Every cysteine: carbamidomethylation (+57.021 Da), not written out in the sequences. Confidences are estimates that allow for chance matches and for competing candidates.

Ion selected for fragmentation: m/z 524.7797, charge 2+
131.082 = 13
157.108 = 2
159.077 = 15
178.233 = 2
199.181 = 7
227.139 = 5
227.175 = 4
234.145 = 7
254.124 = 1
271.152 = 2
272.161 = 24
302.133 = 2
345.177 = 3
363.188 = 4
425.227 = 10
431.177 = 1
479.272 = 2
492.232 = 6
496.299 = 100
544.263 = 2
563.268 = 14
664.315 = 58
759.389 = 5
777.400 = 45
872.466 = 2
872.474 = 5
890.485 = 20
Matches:
* SALLTAEESK: 99%
Modifications: none | Formula: C44H77N11O18 | Backbone bonds with an ion: 7 of 9 | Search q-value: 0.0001 | Order not fixed by the main ion series: S1-A2, S9-K10
Fragment ions: a2 = 131.082, b2 = 159.077, int(LL-28) = 199.181, int(LL) = 227.175, y2 = 234.145, b3 = 272.161, int(TAE) = 302.133, y3-18 = 345.177, y3 = 363.188, int(TAEE) = 431.177, y4 = 492.232, y5 = 563.268, y6 = 664.315, y7-18 = 759.389, y7 = 777.400, y8-18 = 872.474, y8 = 890.485

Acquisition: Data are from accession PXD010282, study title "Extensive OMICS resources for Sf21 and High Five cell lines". The study covers Spodoptera frugiperda and Trichoplusia ni. Sample conditions: strain: High Five; material: cells; extract: tryptic peptides, high pH reversed-phase prefractionated; method: MaxQuant Andromeda peak list, HCD FTMS. Digestion of the proteins employed trypsin. The software merged each recognised isotope cluster into one peak at charge 1.